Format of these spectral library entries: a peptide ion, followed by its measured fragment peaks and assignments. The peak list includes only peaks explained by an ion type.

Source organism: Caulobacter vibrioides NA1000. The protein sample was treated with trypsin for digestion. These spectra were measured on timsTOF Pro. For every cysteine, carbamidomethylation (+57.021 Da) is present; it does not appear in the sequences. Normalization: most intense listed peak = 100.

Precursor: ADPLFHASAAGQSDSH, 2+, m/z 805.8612
243.108 1 y2
326.173 1 internal DPL
369.212 2 a4
397.206 3 b4
398.219 1 internal LFH
445.169 2 y4
495.269 1 internal PLFH
607.760 6 y12^2
701.283 3 y7
761.833 1 y15-NH3^2
772.319 1 y8
797.356 7 precursor-NH3^2
859.349 2 y9
930.389 5 y10
981.467 1 b10
1067.448 7 y11
1214.510 1 y12
1406.645 3 y14-H2O
1424.652 18 y14
1610.717 100 precursor
Reliability: 99%

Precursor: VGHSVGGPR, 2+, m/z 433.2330
225.096 2 internal HS
264.110 4 internal GHS-H2O
276.146 2 b3-H2O
282.119 2 internal GHS
294.156 8 b3
312.165 5 y3-NH3
363.175 5 b4-H2O
369.187 13 y4-NH3
374.693 4 y8-H2O^2
381.184 3 b4
383.702 8 y8^2
386.211 5 y4
424.233 3 precursor-H2O^2
485.283 32 y5
572.314 100 y6
692.360 5 y7-NH3
709.377 13 y7
749.383 2 y8-NH3
766.387 5 y8
Reliability: 98%

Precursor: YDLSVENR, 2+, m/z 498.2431
229.116 1 internal DL
251.101 8 a2
272.133 5 y2-NH3
279.097 16 b2
289.161 11 y2
298.137 3 internal DLS-H2O
316.147 2 internal DLS
392.180 3 b3
401.176 5 y3-NH3
418.204 19 y3
461.200 2 b4-H2O
479.214 2 b4
500.247 3 y4-NH3
517.272 35 y4
560.276 1 b5-H2O
586.294 3 y5-H2O
587.278 4 y5-NH3
604.304 100 y5
717.389 72 y6
814.410 4 y7-H2O
815.394 1 y7-NH3
832.416 45 y7
Reliability: 99%